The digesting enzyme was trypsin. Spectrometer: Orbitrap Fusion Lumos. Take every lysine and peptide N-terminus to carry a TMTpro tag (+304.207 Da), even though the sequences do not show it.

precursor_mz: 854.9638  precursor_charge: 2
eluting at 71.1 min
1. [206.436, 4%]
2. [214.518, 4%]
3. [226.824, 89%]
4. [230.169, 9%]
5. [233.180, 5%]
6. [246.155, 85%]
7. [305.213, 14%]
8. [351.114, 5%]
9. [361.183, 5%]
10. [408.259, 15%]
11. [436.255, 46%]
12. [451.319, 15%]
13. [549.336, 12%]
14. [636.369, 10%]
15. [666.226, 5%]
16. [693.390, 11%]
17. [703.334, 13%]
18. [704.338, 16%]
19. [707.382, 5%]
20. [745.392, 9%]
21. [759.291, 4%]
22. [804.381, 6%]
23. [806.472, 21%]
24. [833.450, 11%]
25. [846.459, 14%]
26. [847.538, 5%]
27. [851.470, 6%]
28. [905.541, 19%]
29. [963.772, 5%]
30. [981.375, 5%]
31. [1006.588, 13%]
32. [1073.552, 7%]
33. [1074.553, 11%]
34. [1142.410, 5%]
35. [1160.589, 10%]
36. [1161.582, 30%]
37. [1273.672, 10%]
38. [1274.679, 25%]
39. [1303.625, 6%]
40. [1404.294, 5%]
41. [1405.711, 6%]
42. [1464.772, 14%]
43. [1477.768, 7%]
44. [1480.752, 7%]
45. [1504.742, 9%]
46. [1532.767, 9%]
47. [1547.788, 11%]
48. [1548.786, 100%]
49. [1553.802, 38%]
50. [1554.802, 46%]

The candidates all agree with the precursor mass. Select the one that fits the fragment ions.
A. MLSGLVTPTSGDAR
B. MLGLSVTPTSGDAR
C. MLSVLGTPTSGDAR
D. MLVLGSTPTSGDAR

A = MLSGLVTPTSGDAR. Ion types: b and y; matched: 14 for A, 11 for B, 12 for C and 10 for D.

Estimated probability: 0.99
Assignments: 246.155: y2 +AR, 361.183: y3 +D, 703.334: y7, 804.381: y8 +T, 1073.552: y11 +GLV, 1160.589: y12 +S, 1273.672: y13 +L, 436.255: b1 +M, 549.336: b2 +L, 636.369: b3 +S, 693.390: b4 +G, 806.472: b5 +L, 905.541: b6 +V, 1006.588: b7 +T, 408.259: a1, 305.213: cleaved tag